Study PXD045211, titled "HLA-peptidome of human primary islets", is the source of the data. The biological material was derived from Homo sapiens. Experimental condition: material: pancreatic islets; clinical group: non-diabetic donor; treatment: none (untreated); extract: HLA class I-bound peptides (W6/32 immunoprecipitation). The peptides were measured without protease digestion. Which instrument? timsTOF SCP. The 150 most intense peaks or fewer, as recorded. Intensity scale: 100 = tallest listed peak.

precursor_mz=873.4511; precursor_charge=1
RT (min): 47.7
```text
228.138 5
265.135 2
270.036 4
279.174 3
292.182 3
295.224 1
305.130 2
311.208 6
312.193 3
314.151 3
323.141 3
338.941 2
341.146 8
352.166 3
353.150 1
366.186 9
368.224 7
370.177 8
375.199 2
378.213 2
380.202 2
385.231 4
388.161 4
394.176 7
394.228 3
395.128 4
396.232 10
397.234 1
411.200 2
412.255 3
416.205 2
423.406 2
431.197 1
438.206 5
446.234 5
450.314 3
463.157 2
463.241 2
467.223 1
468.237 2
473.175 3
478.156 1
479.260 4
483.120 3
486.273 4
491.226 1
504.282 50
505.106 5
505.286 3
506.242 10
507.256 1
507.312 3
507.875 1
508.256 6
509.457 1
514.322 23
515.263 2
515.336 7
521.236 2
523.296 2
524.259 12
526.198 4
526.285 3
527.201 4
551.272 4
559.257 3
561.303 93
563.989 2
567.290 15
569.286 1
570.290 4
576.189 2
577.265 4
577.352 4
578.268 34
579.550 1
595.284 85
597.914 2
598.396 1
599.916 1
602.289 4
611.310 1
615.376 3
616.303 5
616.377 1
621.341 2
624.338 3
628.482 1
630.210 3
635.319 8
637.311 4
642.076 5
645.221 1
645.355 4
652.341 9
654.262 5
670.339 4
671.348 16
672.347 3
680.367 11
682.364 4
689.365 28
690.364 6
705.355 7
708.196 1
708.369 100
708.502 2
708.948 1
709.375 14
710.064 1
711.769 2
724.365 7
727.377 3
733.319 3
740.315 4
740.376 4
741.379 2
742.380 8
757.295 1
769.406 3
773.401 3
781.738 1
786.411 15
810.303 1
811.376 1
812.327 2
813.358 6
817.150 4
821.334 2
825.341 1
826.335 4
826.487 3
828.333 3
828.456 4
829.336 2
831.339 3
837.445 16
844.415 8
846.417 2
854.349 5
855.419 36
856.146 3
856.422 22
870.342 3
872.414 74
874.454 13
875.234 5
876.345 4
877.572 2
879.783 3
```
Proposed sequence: SPQGPGALF
ID confidence: very high, 99%
PTMs: none
Monoisotopic mass: 872.4392 Da
Cleavages seen: 7 of 8
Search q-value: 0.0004
Annotated peaks:
  708.369 b8
  561.303 y6
  595.284 b7
  504.282 y5
  578.268 b7-NH3
  689.365 y7
  786.411 y8
  567.290 a7
  709.375 b8 isotope
  680.367 a8
  506.242 b6-H2O
  370.177 b4
  508.256 internal PQGPGA
  690.364 y7 isotope
  577.265 b7-H2O
  279.174 y2
  352.166 b4-H2O
  505.286 y5 isotope
  353.150 b4-NH3
  467.223 b5